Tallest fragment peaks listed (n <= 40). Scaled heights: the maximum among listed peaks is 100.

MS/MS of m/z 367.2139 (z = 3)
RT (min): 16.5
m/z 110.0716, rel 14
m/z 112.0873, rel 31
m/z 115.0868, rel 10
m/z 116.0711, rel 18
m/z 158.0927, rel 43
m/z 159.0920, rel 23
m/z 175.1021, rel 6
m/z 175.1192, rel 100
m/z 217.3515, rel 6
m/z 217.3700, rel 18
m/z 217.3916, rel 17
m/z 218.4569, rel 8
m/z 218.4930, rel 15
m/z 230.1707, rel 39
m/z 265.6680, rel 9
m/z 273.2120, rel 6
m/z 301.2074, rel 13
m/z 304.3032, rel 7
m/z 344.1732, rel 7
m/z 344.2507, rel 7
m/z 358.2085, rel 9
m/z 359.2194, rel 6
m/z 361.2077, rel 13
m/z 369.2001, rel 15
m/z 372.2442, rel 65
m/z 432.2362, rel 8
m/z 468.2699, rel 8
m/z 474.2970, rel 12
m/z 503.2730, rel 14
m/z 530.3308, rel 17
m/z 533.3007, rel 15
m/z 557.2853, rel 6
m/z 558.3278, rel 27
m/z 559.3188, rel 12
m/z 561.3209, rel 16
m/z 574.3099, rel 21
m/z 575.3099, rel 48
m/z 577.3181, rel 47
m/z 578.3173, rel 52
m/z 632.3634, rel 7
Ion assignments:
  175.1192 y1+
  369.2001 y3+
  468.2699 y4+
  361.2077 b1+
  533.3007 b3+
  632.3634 b4+
  158.0927 y1-NH3+
  110.0716 H immonium
  112.0873 R-NH3 immonium
  230.1707 whole tag
Shortlist:
#1 [TMT6plex]-MTAVVHGR (0.95)
Elemental formula: C44[13C]4H83N14[15N]O12S | Intensity explained: 35% | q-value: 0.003 | From protein: Rieske domain-containing protein (Rfesd, A6I4F6) | Location: 29-36 | Protein's organism: Rattus norvegicus | Precursor neutral mass: 1098.620 Da | Order not fixed by the main ion series: T2-A3, H6-G7

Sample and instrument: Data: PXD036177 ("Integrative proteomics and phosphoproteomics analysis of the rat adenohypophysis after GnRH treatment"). Species: Rattus norvegicus. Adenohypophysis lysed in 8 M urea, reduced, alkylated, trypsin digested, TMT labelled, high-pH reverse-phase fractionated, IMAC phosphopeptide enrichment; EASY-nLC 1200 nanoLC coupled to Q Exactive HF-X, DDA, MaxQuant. Conditions of this sample: material: adenohypophysis; multiplexed conditions: negative control and GnRH (gonadorelin) treated. Peptides were generated by digestion with trypsin. Fragmentation was carried out by HCD.